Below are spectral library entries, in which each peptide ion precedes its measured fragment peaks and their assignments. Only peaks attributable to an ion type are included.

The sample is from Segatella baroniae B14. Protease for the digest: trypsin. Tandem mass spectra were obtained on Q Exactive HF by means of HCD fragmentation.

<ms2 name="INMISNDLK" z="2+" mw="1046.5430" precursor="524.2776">
<mz>84.08 86.10 87.06 104.05 129.10 130.09 147.11 183.11 200.14 201.12 202.08 211.11 217.14 218.10 228.13 242.19 245.13 246.09 260.20 317.11 342.15 357.22 359.18 375.22 430.19 472.24 489.27 558.29 559.27 576.30 689.38 820.42 917.44 934.47</mz>
<height>0.091 1.000 0.033 0.038 0.193 0.050 0.119 0.121 0.054 0.046 0.016 0.098 0.077 0.047 0.384 0.027 0.030 0.048 0.353 0.033 0.064 0.015 0.100 0.105 0.042 0.015 0.051 0.028 0.026 0.303 0.146 0.126 0.020 0.077</height>
<label>"immonium K-NH3" "immonium L/I" "immonium N" "immonium M" "y1-H2O" "y1-NH3" "y1" "IS-H2O internal" "a2" "IS internal" "SN internal" "b2-NH3" "MI-CO internal" "NM-CO internal" "b2" "y2-H2O" "MI internal" "NM internal" "y2" "SND internal" "b3-NH3" "y3-H2O" "b3" "y3" "ISND internal" "y4-NH3" "y4" "y5-H2O" "y5-NH3" "y5" "y6" "y7" "y8-NH3" "y8"</label>
</ms2>
Probability correct: 99%

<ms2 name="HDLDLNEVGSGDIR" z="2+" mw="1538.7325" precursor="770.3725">
<mz>110.07 158.09 175.12 225.10 235.08 253.09 271.18 288.20 344.15 348.16 366.18 460.25 463.19 481.20 547.28 566.29 587.28 594.29 604.30 691.30 703.37 708.33 761.37 761.86 809.38 814.40 819.36 820.35 832.41 837.37 908.44 919.42 929.43 936.44 946.46 993.46 1059.54 1157.53 1174.57 1234.54 1235.52 1252.54 1287.65 1384.66 1385.66 1402.68</mz>
<height>0.664 0.019 0.193 0.021 0.046 0.681 0.056 1.000 0.030 0.208 0.129 0.025 0.034 0.328 0.031 0.079 0.022 0.140 0.239 0.026 0.196 0.078 0.143 0.164 0.022 0.020 0.021 0.037 0.126 0.141 0.024 0.020 0.024 0.116 0.278 0.030 0.251 0.023 0.272 0.031 0.030 0.182 0.404 0.019 0.028 0.356</height>
<label>"immonium H" "y1-NH3" "y1" "a2" "b2-H2O" "b2" "y2-NH3" "y2" "DLD internal" "b3-H2O" "b3" "y4" "b4-H2O" "b4" "y5" "a5" "y6-NH3" "b5" "y6" "b6-NH3" "y7" "b6" "prec-H2O^2" "prec-NH3^2" "a7" "y8-H2O" "b7-H2O" "b7-NH3" "y8" "b7" "a8" "b8-NH3" "y9-NH3" "b8" "y9" "b9" "y10" "y11-NH3" "y11" "b12-H2O" "b12-NH3" "b12" "y12" "y13-H2O" "y13-NH3" "y13"</label>
</ms2>
Probability correct: 99%

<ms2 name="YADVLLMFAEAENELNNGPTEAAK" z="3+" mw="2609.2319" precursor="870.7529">
<mz>201.09 218.15 228.13 235.11 289.19 350.14 421.21 449.21 534.29 562.28 616.33 673.36 675.36 787.39 884.41 901.44 1014.52 1257.59 1386.63</mz>
<height>0.153 0.116 0.150 0.166 0.342 0.518 0.240 0.115 0.149 0.303 0.301 0.779 0.277 0.468 0.282 1.000 0.538 0.333 0.184</height>
<label>"AE internal" "y2" "LN internal" "b2" "y3" "b3" "a4" "b4" "a5" "b5" "y6" "y7" "b6" "y8" "y9-NH3" "y9" "y10" "y12" "y13"</label>
</ms2>
Probability correct: 99%

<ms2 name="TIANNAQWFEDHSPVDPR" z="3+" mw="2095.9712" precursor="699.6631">
<mz>158.09 175.12 186.09 187.14 213.09 215.14 254.16 255.14 272.17 300.13 371.17 583.32 670.35 807.41 941.93 1051.47 1198.55 1384.63</mz>
<height>0.022 0.148 0.029 0.419 0.020 0.093 0.025 0.041 1.000 0.036 0.021 0.049 0.032 0.033 0.026 0.023 0.040 0.030</height>
<label>"y1-NH3" "y1" "AN internal" "a2" "DP internal" "b2" "y2-H2O" "y2-NH3" "y2" "ANN internal" "ANNA internal" "y5" "y6" "y7" "y16^2" "y9" "y10" "y11"</label>
</ms2>
Probability correct: 99%

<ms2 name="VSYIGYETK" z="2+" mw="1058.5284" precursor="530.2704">
<mz>84.04 84.08 86.10 129.10 130.09 136.08 147.11 159.11 169.10 187.11 193.10 221.09 223.11 230.15 248.16 249.16 251.10 277.15 332.16 334.18 359.19 377.20 451.18 540.27 597.29 710.37 873.43 960.47</mz>
<height>0.067 0.094 0.598 0.121 0.048 1.000 0.097 0.314 0.035 0.204 0.050 0.078 0.113 0.041 0.274 0.258 0.066 0.054 0.185 0.063 0.114 0.081 0.038 0.077 0.600 0.309 0.231 0.215</height>
<label>"immonium E-H2O" "immonium K-NH3" "immonium L/I" "y1-H2O" "y1-NH3" "immonium Y" "y1" "a2" "b2-H2O" "b2" "GY-CO internal" "GY internal" "SY-CO internal" "y2-H2O" "y2" "YI-CO internal" "SY internal" "YI internal" "b3-H2O" "YIG internal" "y3-H2O" "y3" "GYET internal" "y4" "y5" "y6" "y7" "y8"</label>
</ms2>
Probability correct: 99%